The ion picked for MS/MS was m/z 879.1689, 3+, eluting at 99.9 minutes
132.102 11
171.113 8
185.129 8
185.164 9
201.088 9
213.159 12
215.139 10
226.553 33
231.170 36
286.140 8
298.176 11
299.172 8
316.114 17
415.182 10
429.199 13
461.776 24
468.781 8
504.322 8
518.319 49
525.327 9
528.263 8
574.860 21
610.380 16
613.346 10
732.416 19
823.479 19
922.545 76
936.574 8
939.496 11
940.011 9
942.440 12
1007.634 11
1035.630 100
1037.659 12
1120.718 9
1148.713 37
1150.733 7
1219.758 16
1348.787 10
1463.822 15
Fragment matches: 132.102 y1+ +L, 231.170 y2+ +V, 171.113 b2+ +VA, 299.172 b3+ +Q, 613.346 b6+ +TGR, 823.479 b8+ +PL, 922.545 b9+ +V, 461.776 b9++, 1035.630 b10+ +I, 518.319 b10++, 1148.713 b11+ +I, 574.860 b11++, 1219.758 b12+ +A, 610.380 b12++, 1348.787 b13+ +E, 1463.822 b14+ +D, 732.416 b14++, 939.496 b18++, 213.159 y2-H2O+, 1007.634 a10+, 1120.718 a11+, 185.129 internal IA, 201.088 internal AE, 215.139 internal LT, 286.140 internal VEG, 316.114 internal AED, 415.182 internal AEDV, 429.199 internal IAED
Top candidate: VAQTGRPLVIIAEDVEGEVLTTLVL
P(correct): 0.99
PTMs: none
Molecular formula: C118H203N29O38
Theoretical neutral mass: 2634.4844 Da
Share of listed intensity explained: 81%
From protein: Chaperonin GroEL (groL, A0ABX5QTC8)
Specificity: one end was not made by the enzyme

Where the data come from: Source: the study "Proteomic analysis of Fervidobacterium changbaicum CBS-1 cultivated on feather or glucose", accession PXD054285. Organism: Fervidobacterium changbaicum. Experimental condition: strain: CBS-1; genome: CP026721. The proteins were cleaved with trypsin. MS/MS acquired on Orbitrap Exploris 480.